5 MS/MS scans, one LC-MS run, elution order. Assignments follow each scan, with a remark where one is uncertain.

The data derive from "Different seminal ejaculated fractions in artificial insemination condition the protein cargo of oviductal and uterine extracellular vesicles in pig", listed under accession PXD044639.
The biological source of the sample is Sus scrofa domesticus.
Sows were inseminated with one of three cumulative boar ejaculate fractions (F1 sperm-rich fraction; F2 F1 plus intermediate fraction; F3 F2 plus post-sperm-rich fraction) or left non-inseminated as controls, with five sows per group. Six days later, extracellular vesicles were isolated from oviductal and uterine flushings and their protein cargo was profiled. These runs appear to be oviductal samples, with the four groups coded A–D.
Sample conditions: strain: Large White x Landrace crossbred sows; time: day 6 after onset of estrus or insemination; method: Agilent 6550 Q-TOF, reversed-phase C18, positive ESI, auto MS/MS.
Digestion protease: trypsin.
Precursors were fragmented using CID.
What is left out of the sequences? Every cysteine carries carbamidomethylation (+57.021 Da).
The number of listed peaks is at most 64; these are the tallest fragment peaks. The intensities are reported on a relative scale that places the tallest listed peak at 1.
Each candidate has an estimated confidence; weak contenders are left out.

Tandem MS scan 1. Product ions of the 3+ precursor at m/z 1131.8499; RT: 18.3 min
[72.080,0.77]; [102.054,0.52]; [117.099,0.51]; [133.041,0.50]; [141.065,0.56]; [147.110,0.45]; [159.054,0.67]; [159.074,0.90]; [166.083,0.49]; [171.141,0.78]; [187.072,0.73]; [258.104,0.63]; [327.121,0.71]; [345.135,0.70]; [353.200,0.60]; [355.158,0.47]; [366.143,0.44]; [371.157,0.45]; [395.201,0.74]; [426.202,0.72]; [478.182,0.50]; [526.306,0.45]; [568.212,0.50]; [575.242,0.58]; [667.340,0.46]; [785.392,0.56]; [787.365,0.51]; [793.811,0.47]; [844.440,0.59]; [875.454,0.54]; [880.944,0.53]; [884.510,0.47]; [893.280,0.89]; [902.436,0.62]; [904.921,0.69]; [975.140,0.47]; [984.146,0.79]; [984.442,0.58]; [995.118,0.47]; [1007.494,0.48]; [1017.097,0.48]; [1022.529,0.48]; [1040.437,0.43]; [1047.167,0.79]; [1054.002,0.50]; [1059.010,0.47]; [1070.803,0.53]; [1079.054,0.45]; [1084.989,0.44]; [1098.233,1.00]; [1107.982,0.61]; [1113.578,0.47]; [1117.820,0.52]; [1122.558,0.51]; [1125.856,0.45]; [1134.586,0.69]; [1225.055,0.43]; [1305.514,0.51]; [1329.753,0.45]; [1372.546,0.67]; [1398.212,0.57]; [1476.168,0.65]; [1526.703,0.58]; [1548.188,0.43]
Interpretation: GEASVCVEDWESGDRFTCTVTHTDLPSPLK 0.60
Annotation:
[72.080,0.77] (imm. V); [102.054,0.52] (imm. E); [117.099,0.51] (?); [133.041,0.50] (?); [141.065,0.56] (?); [147.110,0.45] (?); [159.054,0.67] (?); [159.074,0.90] (a2); [166.083,0.49] (?); [171.141,0.78] (?); [187.072,0.73] (b2); [258.104,0.63] (b3); [327.121,0.71] (?); [345.135,0.70] (b4); [353.200,0.60] (?); [355.158,0.47] (?); [366.143,0.44] (?); [371.157,0.45] (?); [395.201,0.74] (?); [426.202,0.72] (b5-H2O); [478.182,0.50] (?); [526.306,0.45] (?); [568.212,0.50] (?); [575.242,0.58] (?); [667.340,0.46] (?); [785.392,0.56] (y14(2+)); [787.365,0.51] (?); [793.811,0.47] (?); [844.440,0.59] (?); [875.454,0.54] (?); [880.944,0.53] (?); [884.510,0.47] (?); [893.280,0.89] (?); [902.436,0.62] (?); [904.921,0.69] (?); [975.140,0.47] (?); [984.146,0.79] (?); [984.442,0.58] (?); [995.118,0.47] (?); [1007.494,0.48] (?); [1017.097,0.48] (?); [1022.529,0.48] (?); [1040.437,0.43] (?); [1047.167,0.79] (?); [1054.002,0.50] (?); [1059.010,0.47] (?); [1070.803,0.53] (?); [1079.054,0.45] (?); [1084.989,0.44] (?); [1098.233,1.00] (?); [1107.982,0.61] (?); [1113.578,0.47] (?); [1117.820,0.52] (?); [1122.558,0.51] (?); [1125.856,0.45] (precursor-H2O(3+)); [1134.586,0.69] (?); [1225.055,0.43] (?); [1305.514,0.51] (?); [1329.753,0.45] (?); [1372.546,0.67] (?); [1398.212,0.57] (?); [1476.168,0.65] (?); [1526.703,0.58] (?); [1548.188,0.43] (?)

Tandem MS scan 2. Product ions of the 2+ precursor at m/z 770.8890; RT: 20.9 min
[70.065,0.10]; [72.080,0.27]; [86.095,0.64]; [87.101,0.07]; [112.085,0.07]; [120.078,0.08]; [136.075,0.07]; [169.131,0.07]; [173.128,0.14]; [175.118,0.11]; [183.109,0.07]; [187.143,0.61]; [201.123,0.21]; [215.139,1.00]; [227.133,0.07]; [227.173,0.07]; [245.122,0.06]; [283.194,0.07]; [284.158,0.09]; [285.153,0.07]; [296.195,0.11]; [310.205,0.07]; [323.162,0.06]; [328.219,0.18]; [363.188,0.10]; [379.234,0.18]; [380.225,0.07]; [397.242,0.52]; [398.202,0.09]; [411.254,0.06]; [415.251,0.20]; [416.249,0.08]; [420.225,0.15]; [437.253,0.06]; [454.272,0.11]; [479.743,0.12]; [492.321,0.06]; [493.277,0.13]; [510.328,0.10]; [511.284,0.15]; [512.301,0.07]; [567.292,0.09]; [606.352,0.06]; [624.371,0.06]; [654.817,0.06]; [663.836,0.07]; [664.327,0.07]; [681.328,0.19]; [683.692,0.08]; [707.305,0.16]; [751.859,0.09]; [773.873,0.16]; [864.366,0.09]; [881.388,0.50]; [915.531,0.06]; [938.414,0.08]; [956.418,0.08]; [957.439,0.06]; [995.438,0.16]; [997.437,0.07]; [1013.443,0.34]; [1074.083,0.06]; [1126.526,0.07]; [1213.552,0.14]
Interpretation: LTLSIQYDWM[+15.9949]VR 0.50 or LTLSQIYDWM[+15.9949]VR 0.25
The order of two neighbouring residues is in doubt.
Annotation under the best match:
[70.065,0.10] (?); [72.080,0.27] (imm. V); [86.095,0.64] (imm. L/I); [87.101,0.07] (?); [112.085,0.07] (imm. R-NH3); [120.078,0.08] (?); [136.075,0.07] (imm. Y); [169.131,0.07] (?); [173.128,0.14] (int LS-CO); [175.118,0.11] (y1); [183.109,0.07] (int LS-H2O); [187.143,0.61] (a2); [201.123,0.21] (int LS); [215.139,1.00] (b2); [227.133,0.07] (?); [227.173,0.07] (?); [245.122,0.06] (?); [283.194,0.07] (?); [284.158,0.09] (?); [285.153,0.07] (?); [296.195,0.11] (?); [310.205,0.07] (b3-H2O); [323.162,0.06] (?); [328.219,0.18] (b3); [363.188,0.10] (?); [379.234,0.18] (?); [380.225,0.07] (?); [397.242,0.52] (b4-H2O); [398.202,0.09] (?); [411.254,0.06] (?); [415.251,0.20] (b4); [416.249,0.08] (?); [420.225,0.15] (?); [437.253,0.06] (?); [454.272,0.11] (?); [479.743,0.12] (?); [492.321,0.06] (?); [493.277,0.13] (?); [510.328,0.10] (b5-H2O); [511.284,0.15] (?); [512.301,0.07] (?); [567.292,0.09] (?); [606.352,0.06] (?); [624.371,0.06] (?); [654.817,0.06] (y10-H2O(2+)); [663.836,0.07] (y10(2+)); [664.327,0.07] (?); [681.328,0.19] (?); [683.692,0.08] (?); [707.305,0.16] (?); [751.859,0.09] (?); [773.873,0.16] (?); [864.366,0.09] (?); [881.388,0.50] (?); [915.531,0.06] (?); [938.414,0.08] (?); [956.418,0.08] (?); [957.439,0.06] (?); [995.438,0.16] (y7-H2O); [997.437,0.07] (?); [1013.443,0.34] (y7); [1074.083,0.06] (?); [1126.526,0.07] (y8); [1213.552,0.14] (y9)

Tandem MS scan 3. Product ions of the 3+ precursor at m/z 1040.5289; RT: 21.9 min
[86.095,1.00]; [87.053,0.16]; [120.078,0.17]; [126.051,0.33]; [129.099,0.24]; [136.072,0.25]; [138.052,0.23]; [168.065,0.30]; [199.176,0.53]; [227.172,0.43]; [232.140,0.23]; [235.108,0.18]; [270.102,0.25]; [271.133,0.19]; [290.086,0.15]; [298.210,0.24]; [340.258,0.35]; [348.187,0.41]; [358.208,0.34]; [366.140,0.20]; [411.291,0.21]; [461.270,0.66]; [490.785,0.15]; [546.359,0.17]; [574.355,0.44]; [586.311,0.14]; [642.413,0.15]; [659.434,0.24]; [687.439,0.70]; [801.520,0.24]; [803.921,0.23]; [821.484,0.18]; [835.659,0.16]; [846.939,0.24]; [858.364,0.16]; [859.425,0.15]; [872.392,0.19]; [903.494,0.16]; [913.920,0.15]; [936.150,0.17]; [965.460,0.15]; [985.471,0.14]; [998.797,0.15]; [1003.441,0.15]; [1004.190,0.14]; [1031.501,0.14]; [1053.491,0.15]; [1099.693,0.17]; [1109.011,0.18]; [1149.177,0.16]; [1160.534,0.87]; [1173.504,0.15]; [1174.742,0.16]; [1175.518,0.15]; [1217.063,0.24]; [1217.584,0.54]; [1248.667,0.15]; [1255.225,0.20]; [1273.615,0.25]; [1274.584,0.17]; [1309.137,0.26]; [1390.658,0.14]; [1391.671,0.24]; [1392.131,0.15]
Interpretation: LLIYAILPDGEVVGDSAKYEVENCLPNK 0.90
Annotation:
[86.095,1.00] (imm. L/I); [87.053,0.16] (?); [120.078,0.17] (?); [126.051,0.33] (?); [129.099,0.24] (?); [136.072,0.25] (imm. Y); [138.052,0.23] (?); [168.065,0.30] (?); [199.176,0.53] (a2); [227.172,0.43] (b2); [232.140,0.23] (?); [235.108,0.18] (?); [270.102,0.25] (?); [271.133,0.19] (?); [290.086,0.15] (?); [298.210,0.24] (int AIL); [340.258,0.35] (b3); [348.187,0.41] (int IYA); [358.208,0.34] (y3); [366.140,0.20] (?); [411.291,0.21] (?); [461.270,0.66] (int LIYA); [490.785,0.15] (?); [546.359,0.17] (a5); [574.355,0.44] (b5); [586.311,0.14] (?); [642.413,0.15] (?); [659.434,0.24] (?); [687.439,0.70] (b6); [801.520,0.24] (?); [803.921,0.23] (?); [821.484,0.18] (?); [835.659,0.16] (?); [846.939,0.24] (?); [858.364,0.16] (?); [859.425,0.15] (?); [872.392,0.19] (?); [903.494,0.16] (?); [913.920,0.15] (?); [936.150,0.17] (?); [965.460,0.15] (?); [985.471,0.14] (?); [998.797,0.15] (?); [1003.441,0.15] (?); [1004.190,0.14] (?); [1031.501,0.14] (?); [1053.491,0.15] (?); [1099.693,0.17] (?); [1109.011,0.18] (?); [1149.177,0.16] (?); [1160.534,0.87] (y21(2+)); [1173.504,0.15] (?); [1174.742,0.16] (?); [1175.518,0.15] (?); [1217.063,0.24] (y22(2+)); [1217.584,0.54] (?); [1248.667,0.15] (?); [1255.225,0.20] (?); [1273.615,0.25] (y23(2+)); [1274.584,0.17] (?); [1309.137,0.26] (y24(2+)); [1390.658,0.14] (y25(2+)); [1391.671,0.24] (?); [1392.131,0.15] (?)

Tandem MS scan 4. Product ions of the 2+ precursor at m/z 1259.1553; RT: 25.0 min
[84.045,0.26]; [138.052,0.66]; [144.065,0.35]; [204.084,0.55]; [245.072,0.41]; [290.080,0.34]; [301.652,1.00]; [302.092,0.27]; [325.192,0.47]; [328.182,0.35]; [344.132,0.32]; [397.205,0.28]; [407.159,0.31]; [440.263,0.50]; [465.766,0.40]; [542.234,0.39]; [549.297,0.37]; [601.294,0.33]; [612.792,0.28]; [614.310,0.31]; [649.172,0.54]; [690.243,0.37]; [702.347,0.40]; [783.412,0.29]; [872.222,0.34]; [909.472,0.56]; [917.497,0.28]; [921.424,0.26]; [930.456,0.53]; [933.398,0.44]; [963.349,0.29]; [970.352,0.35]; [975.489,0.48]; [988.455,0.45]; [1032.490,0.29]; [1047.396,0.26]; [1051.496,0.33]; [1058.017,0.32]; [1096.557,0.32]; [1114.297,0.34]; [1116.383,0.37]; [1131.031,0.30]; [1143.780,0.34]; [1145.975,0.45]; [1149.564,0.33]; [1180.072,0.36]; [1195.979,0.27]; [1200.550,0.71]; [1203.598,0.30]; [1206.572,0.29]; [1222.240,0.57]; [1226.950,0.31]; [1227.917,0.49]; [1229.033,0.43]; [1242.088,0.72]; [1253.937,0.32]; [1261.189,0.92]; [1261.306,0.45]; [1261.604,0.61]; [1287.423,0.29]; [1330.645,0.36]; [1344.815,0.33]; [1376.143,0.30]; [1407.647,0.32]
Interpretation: [+42.0106]-ATLCLTVNSGDPPLGALLAVEHVK 0.50 or LSPRPAPPITNLSACGRGAAMHSR 0.10
Different peptides fit this precursor.
Annotation under the best match:
[84.045,0.26] (imm. E-H2O); [138.052,0.66] (?); [144.065,0.35] (?); [204.084,0.55] (?); [245.072,0.41] (?); [290.080,0.34] (?); [301.652,1.00] (?); [302.092,0.27] (?); [325.192,0.47] (?); [328.182,0.35] (b3); [344.132,0.32] (?); [397.205,0.28] (?); [407.159,0.31] (?); [440.263,0.50] (?); [465.766,0.40] (?); [542.234,0.39] (?); [549.297,0.37] (?); [601.294,0.33] (b5); [612.792,0.28] (?); [614.310,0.31] (?); [649.172,0.54] (?); [690.243,0.37] (?); [702.347,0.40] (b6); [783.412,0.29] (b7-H2O); [872.222,0.34] (?); [909.472,0.56] (?); [917.497,0.28] (?); [921.424,0.26] (?); [930.456,0.53] (?); [933.398,0.44] (?); [963.349,0.29] (?); [970.352,0.35] (?); [975.489,0.48] (?); [988.455,0.45] (?); [1032.490,0.29] (?); [1047.396,0.26] (?); [1051.496,0.33] (?); [1058.017,0.32] (?); [1096.557,0.32] (?); [1114.297,0.34] (?); [1116.383,0.37] (?); [1131.031,0.30] (?); [1143.780,0.34] (?); [1145.975,0.45] (?); [1149.564,0.33] (?); [1180.072,0.36] (?); [1195.979,0.27] (?); [1200.550,0.71] (?); [1203.598,0.30] (?); [1206.572,0.29] (?); [1222.240,0.57] (?); [1226.950,0.31] (?); [1227.917,0.49] (?); [1229.033,0.43] (?); [1242.088,0.72] (?); [1253.937,0.32] (?); [1261.189,0.92] (?); [1261.306,0.45] (?); [1261.604,0.61] (?); [1287.423,0.29] (?); [1330.645,0.36] (?); [1344.815,0.33] (?); [1376.143,0.30] (?); [1407.647,0.32] (?)

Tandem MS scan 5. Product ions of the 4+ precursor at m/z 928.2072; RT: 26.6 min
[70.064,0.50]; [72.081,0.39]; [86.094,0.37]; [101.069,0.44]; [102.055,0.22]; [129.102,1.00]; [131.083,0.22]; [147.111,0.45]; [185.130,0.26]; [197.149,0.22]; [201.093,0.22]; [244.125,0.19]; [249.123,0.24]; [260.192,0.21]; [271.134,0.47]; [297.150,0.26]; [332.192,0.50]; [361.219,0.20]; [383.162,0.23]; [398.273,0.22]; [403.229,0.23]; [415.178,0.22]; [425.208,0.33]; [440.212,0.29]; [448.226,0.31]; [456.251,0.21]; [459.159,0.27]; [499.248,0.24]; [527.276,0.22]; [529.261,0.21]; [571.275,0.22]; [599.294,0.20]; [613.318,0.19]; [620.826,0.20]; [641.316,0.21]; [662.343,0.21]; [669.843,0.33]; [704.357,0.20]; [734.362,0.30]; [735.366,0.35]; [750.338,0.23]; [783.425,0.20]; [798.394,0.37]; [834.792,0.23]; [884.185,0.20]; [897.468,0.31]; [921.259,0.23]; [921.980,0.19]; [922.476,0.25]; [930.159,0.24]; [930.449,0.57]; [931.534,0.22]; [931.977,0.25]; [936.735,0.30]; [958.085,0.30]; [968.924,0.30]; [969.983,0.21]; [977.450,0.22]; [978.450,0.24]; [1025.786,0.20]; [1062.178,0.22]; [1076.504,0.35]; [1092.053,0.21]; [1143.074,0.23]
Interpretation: GLQDLKQQVEGAAQEAVTAAGAAAQQVVDQTTEAGQK 0.90
Annotation:
[70.064,0.50] (?); [72.081,0.39] (imm. V); [86.094,0.37] (imm. L/I); [101.069,0.44] (imm. Q); [102.055,0.22] (imm. E); [129.102,1.00] (y1-H2O); [131.083,0.22] (?); [147.111,0.45] (y1); [185.130,0.26] (?); [197.149,0.22] (?); [201.093,0.22] (?); [244.125,0.19] (int TAA); [249.123,0.24] (?); [260.192,0.21] (?); [271.134,0.47] (?); [297.150,0.26] (?); [332.192,0.50] (y3); [361.219,0.20] (?); [383.162,0.23] (?); [398.273,0.22] (?); [403.229,0.23] (y4); [415.178,0.22] (?); [425.208,0.33] (?); [440.212,0.29] (?); [448.226,0.31] (?); [456.251,0.21] (b8(2+)); [459.159,0.27] (?); [499.248,0.24] (?); [527.276,0.22] (b5); [529.261,0.21] (?); [571.275,0.22] (?); [599.294,0.20] (?); [613.318,0.19] (?); [620.826,0.20] (?); [641.316,0.21] (?); [662.343,0.21] (?); [669.843,0.33] (b13(2+)); [704.357,0.20] (?); [734.362,0.30] (y7); [735.366,0.35] (?); [750.338,0.23] (?); [783.425,0.20] (b7); [798.394,0.37] (b15(2+)); [834.792,0.23] (?); [884.185,0.20] (?); [897.468,0.31] (?); [921.259,0.23] (?); [921.980,0.19] (?); [922.476,0.25] (y19(2+)); [930.159,0.24] (?); [930.449,0.57] (?); [931.534,0.22] (?); [931.977,0.25] (?); [936.735,0.30] (?); [958.085,0.30] (?); [968.924,0.30] (?); [969.983,0.21] (?); [977.450,0.22] (y9); [978.450,0.24] (y9+i); [1025.786,0.20] (?); [1062.178,0.22] (?); [1076.504,0.35] (y10); [1092.053,0.21] (?); [1143.074,0.23] (?)